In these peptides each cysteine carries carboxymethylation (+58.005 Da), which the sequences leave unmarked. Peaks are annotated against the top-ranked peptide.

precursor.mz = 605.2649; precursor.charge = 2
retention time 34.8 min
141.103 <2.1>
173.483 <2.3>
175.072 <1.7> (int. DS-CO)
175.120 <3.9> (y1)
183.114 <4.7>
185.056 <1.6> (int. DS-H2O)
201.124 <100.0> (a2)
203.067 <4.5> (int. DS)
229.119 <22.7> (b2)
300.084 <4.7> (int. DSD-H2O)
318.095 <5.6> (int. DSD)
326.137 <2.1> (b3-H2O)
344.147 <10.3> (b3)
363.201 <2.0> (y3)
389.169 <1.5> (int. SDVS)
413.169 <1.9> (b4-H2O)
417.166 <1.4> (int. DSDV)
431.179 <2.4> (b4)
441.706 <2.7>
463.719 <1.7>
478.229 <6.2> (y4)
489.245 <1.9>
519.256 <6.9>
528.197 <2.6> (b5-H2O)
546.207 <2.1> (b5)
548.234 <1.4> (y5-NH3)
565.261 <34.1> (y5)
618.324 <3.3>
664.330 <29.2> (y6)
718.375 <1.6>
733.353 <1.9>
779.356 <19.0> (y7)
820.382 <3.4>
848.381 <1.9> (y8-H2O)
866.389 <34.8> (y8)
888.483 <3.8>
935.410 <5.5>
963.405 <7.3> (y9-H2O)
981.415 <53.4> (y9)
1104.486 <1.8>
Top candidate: DLDSDVSS[Formyl]STR, moderate
Observed mass: 1208.515 Da

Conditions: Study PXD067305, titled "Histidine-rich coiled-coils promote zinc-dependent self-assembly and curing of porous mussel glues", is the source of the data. This one is from Mytilus edulis. The sample was digested using trypsin. Mass spectrometer: Orbitrap Fusion.